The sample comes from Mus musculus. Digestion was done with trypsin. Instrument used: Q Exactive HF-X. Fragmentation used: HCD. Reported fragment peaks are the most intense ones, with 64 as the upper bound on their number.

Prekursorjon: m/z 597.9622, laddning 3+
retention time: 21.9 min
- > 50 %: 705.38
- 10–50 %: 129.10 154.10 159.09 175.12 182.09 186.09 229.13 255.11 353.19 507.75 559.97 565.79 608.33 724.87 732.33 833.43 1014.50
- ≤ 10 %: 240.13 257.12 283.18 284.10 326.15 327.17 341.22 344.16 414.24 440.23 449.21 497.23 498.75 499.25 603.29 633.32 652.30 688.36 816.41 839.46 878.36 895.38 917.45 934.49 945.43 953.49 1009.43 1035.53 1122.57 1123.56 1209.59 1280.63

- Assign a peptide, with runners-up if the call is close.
  AGGASPAASSTTQPPAQHR
Confidence: firm, 99%

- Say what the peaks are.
  y1: 175.12
y3: 440.23
y5: 608.33
y6: 705.38
y6^2: 353.19
y7: 833.43
y8: 934.49
y9: 1035.53
y10: 1122.57
y11: 1209.59
y12: 1280.63
y14^2: 724.87
b3: 186.09
b4: 257.12
b5: 344.16
y6-NH3: 688.36
y7-NH3: 816.41
y8-NH3: 917.45
b5-H2O: 326.15
b9-H2O: 652.30
a4: 229.13
PAA internal: 240.13
TQP internal: 327.17

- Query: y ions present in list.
  y1, y3, y5, y6, y7, y8, y9, y10, y11, y12 and y14.

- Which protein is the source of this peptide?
  Interferon regulatory factor 2-binding protein 1 (Irf2bp1, Q8R3Y8), residues 449 to 467.